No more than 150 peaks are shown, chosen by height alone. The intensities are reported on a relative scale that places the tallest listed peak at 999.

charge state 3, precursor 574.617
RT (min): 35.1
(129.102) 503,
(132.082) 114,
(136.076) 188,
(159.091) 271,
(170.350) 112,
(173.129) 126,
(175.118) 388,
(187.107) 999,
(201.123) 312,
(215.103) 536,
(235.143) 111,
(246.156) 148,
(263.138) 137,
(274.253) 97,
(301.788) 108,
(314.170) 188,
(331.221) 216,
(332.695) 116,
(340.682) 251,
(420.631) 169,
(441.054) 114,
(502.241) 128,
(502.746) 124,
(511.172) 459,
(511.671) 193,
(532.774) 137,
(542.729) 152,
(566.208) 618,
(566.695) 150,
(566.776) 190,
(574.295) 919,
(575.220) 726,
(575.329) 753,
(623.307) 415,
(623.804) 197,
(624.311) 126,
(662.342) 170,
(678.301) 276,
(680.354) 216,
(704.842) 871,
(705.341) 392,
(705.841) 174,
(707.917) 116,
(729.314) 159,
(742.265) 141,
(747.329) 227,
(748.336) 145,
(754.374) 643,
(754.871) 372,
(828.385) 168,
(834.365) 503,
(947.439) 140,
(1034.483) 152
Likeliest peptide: DVVYIEHADHPDRR (prob. 0.99)
Modified residues: none
Molecular formula: C74H112N24O24
Calculated monoisotopic mass: 1720.8281 Da
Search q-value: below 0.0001
From protein: Isoleucine--tRNA ligase (ileS, A0ABM5LW45)
Position in protein: 725-738
Interpreted peaks:
immonium Y	136.08
y1	175.12
a2	187.11
b2	215.10
internal-VY-CO	235.14
internal-VY	263.14
b3	314.17
y2	331.22
y5 2+	340.68
y8 2+	502.24
y8 2+ isotope	502.75
y9 2+	566.78
y10 2+	623.31
y10 2+ isotope	623.80
y10 2+ 2nd isotope	624.31
y5-H2O	662.34
y5	680.35
y11 2+	704.84
y11 2+ isotope	705.34
y11 2+ 2nd isotope	705.84
y12 2+	754.37
y12 2+ isotope	754.87

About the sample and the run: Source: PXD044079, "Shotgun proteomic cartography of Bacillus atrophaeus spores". Species sampled: Bacillus atrophaeus ATCC 9372. Experimental condition: strain: ATCC 9372; material: spores; extract: SDS-PAGE single band, trypsin digest. The protease here was trypsin. The spectra were recorded on Q Exactive HF.